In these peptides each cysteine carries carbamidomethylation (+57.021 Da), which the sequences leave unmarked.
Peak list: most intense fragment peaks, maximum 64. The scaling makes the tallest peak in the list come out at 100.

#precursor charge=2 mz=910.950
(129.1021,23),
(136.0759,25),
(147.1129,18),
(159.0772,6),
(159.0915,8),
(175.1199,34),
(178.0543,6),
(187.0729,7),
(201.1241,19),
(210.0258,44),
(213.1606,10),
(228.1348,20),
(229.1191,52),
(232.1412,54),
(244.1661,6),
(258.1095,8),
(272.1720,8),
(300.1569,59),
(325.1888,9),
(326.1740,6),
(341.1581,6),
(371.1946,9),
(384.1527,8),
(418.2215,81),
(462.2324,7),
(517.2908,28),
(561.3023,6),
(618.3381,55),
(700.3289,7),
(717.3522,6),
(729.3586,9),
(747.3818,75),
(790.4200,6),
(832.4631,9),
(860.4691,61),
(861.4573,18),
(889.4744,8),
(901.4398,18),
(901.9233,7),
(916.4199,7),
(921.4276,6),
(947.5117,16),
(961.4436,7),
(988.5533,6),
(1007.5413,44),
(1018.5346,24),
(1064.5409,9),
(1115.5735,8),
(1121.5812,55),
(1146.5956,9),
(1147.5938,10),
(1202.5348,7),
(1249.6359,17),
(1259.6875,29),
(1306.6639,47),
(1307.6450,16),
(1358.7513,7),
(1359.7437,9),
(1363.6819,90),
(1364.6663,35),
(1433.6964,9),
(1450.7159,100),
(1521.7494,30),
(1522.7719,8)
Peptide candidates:
1. LDAASGGQNFIETVWGR [0.99]
Chemical formula: C80H121N23O26
Calculated monoisotopic mass: 1819.8853 Da
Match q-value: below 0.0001
Order not fixed by the main ion series: L1-D2
Matched peaks:
(129.1021,23) "?",
(136.0759,25) "?",
(147.1129,18) "?",
(159.0772,6) "int(AS)",
(159.0915,8) "immonium W",
(175.1199,34) "y1",
(178.0543,6) "?",
(187.0729,7) "int(DA)",
(201.1241,19) "a2",
(210.0258,44) "?",
(213.1606,10) "?",
(228.1348,20) "?",
(229.1191,52) "b2",
(232.1412,54) "y2",
(244.1661,6) "?",
(258.1095,8) "int(DAA)",
(272.1720,8) "?",
(300.1569,59) "b3",
(325.1888,9) "?",
(326.1740,6) "?",
(341.1581,6) "?",
(371.1946,9) "b4",
(384.1527,8) "?",
(418.2215,81) "y3",
(462.2324,7) "?",
(517.2908,28) "y4",
(561.3023,6) "?",
(618.3381,55) "y5",
(700.3289,7) "b8",
(717.3522,6) "y13-17^2",
(729.3586,9) "?",
(747.3818,75) "y6",
(790.4200,6) "?",
(832.4631,9) "?",
(860.4691,61) "y7",
(861.4573,18) "?",
(889.4744,8) "?",
(901.4398,18) "?",
(901.9233,7) "?",
(916.4199,7) "?",
(921.4276,6) "?",
(947.5117,16) "?",
(961.4436,7) "b10",
(988.5533,6) "?",
(1007.5413,44) "y8",
(1018.5346,24) "?",
(1064.5409,9) "?",
(1115.5735,8) "?",
(1121.5812,55) "y9",
(1146.5956,9) "?",
(1147.5938,10) "?",
(1202.5348,7) "?",
(1249.6359,17) "y10",
(1259.6875,29) "?",
(1306.6639,47) "y11",
(1307.6450,16) "?",
(1358.7513,7) "?",
(1359.7437,9) "?",
(1363.6819,90) "y12",
(1364.6663,35) "?",
(1433.6964,9) "y13-17",
(1450.7159,100) "y13",
(1521.7494,30) "y14",
(1522.7719,8) "?"

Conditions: The sample was digested using trypsin. The mass spectrometer was Q Exactive.